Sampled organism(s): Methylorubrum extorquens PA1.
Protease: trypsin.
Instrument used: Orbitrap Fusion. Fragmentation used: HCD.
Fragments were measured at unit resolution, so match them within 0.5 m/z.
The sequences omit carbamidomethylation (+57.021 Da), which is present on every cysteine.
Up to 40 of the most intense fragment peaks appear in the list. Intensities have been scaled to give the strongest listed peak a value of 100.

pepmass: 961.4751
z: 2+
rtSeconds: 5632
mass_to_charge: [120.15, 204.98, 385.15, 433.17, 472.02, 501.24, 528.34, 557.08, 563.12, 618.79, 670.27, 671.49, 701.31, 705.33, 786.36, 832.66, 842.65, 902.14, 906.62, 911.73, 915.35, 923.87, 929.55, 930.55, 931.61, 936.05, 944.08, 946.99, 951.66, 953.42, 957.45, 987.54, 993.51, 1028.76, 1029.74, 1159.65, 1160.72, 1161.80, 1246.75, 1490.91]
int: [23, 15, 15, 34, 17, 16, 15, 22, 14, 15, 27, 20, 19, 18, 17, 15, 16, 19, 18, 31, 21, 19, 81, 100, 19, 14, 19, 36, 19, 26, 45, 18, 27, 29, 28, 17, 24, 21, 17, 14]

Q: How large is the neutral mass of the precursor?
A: Neutral mass = 2 × (m/z − 1.00728) = 1920.936 Da.

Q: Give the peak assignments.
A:
* 204.98 = b2
* 433.17 = b4
* 501.24 = y4
* 832.66 = y7
* 929.55 = y8
* 993.51 = b10
* 1028.76 = y9
* 1159.65 = y10
* 1246.75 = y11

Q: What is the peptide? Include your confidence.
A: FGLDGGESMVPAMEQIIK
Certainty: near certain, 99%

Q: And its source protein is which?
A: 2-oxoglutarate dehydrogenase E1 component (sucA, Q8KTE5), residues 269 to 286 (shared; other genes: 2).

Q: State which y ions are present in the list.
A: y4, y7, y8, y9, y10 and y11.